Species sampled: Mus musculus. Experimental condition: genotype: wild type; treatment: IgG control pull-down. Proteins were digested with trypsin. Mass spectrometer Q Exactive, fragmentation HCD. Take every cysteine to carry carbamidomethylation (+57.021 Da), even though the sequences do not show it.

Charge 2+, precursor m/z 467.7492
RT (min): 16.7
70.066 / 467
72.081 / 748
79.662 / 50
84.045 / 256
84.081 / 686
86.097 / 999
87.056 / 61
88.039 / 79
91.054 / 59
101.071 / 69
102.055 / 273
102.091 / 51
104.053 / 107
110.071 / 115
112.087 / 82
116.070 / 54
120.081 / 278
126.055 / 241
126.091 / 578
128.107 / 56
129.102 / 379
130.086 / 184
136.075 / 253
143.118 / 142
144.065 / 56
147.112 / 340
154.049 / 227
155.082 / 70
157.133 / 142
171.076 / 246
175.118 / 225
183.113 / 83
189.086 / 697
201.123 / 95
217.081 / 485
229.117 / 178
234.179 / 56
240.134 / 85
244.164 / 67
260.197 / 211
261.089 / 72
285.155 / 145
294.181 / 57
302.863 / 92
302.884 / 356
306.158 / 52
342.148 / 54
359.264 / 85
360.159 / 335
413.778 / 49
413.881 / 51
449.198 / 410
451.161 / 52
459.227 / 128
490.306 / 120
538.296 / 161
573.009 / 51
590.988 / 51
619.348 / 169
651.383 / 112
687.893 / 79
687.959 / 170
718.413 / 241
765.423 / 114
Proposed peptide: SEVEMVIK
Match probability: 99%
Close rivals: none found
Mods: none | Chemical formula: C40H71N9O14S | Precursor error: -0.3 ppm | Intensity explained: 51% | Backbone bonds with an ion: 6 of 7 | From protein: Dystrophin (Dmd, P11531) | Location: 1519-1526 | Measured neutral mass: 933.484 Da
Peak labels: 72.081 -> V immonium, 84.045 -> E-H2O immonium, 84.081 -> K-NH3 immonium, 86.097 -> L/I immonium, 102.055 -> E immonium, 104.053 -> M immonium, 129.102 -> y1-H2O, 130.086 -> y1-NH3, 147.112 -> y1, 189.086 -> a2, 217.081 -> b2, 260.197 -> y2, 342.148 -> VEM-H2O internal, 359.264 -> y3, 360.159 -> VEM internal, 459.227 -> VEMV internal, 490.306 -> y4, 619.348 -> y5, 718.413 -> y6